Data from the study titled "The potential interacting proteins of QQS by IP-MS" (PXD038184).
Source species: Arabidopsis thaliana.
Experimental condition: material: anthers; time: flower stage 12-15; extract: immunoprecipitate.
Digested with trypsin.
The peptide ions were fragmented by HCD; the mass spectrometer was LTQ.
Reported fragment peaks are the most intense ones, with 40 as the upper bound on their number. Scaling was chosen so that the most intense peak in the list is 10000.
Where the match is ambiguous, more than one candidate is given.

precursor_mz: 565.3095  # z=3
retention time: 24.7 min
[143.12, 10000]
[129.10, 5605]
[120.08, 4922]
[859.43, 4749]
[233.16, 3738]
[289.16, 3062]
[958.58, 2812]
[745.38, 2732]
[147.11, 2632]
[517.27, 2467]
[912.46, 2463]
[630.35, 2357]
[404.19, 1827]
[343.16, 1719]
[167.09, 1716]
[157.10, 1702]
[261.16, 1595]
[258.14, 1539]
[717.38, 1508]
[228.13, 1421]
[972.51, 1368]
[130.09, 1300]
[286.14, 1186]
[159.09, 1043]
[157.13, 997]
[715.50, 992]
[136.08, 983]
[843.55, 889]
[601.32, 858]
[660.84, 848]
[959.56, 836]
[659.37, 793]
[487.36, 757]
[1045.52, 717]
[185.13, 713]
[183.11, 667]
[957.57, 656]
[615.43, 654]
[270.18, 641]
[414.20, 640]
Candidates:
1. LFLLTH(+57.02)PDVPDIEK [0.40]
Measured neutral mass: 1692.907 Da
Ions assigned:
120.08	Imm-F
129.10	y1-H2O
130.09	y1-NH3
147.11	y1
233.16	a2
258.14	y2-H2O
261.16	b2
601.32	y5
660.84	y11²⁺
717.38	y12²⁺
912.46	y8